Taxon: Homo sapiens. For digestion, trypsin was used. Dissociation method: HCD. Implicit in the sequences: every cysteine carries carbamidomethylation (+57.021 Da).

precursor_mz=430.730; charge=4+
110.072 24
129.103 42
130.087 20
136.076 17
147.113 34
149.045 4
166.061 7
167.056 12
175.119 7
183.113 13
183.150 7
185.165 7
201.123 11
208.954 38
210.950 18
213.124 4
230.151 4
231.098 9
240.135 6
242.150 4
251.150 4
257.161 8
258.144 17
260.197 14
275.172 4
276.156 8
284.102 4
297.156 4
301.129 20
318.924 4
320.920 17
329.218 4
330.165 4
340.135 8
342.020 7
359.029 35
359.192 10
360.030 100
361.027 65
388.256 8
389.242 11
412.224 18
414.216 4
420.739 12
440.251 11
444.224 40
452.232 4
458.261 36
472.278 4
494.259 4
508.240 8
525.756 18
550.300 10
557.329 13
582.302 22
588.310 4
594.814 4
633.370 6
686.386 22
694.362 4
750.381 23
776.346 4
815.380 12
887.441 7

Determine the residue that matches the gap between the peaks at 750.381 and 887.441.
A residue mass of 137.059, that of histidine (H), matches the observed gap of 137.060.

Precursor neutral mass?
The neutral mass is 1718.891 Da, from (m/z − 1.00728) × 4.

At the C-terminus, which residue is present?
Lysine, written K.

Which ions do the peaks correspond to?
y1+ = 147.11, y2+ = 275.17, y3+ = 388.26, y7+ = 750.38, y8+ = 887.44, y8++ = 444.22, y9++ = 525.76, y10++ = 582.30, b2+ = 230.15, b3+ = 359.19, b4+ = 458.26, b5+ = 557.33, y1-H2O+ = 129.10, y1-NH3+ = 130.09, y2-H2O+ = 257.16, y2-NH3+ = 258.14, y7-CH4SO+ = 686.39, y8-CH4SO++ = 412.22, y10-CH4SO++ = 550.30, b2-NH3+ = 213.12, b4-H2O+ = 440.25, int. TEV = 330.17, int. IYH = 414.22, immonium H = 110.07, immonium Y = 136.08

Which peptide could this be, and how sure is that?
KTEVVIYHGM(ox)SALQK (confidence 90%)

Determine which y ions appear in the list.
y1, y2, y3, y7, y8, y9 and y10.

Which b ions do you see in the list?
b2, b3, b4 and b5.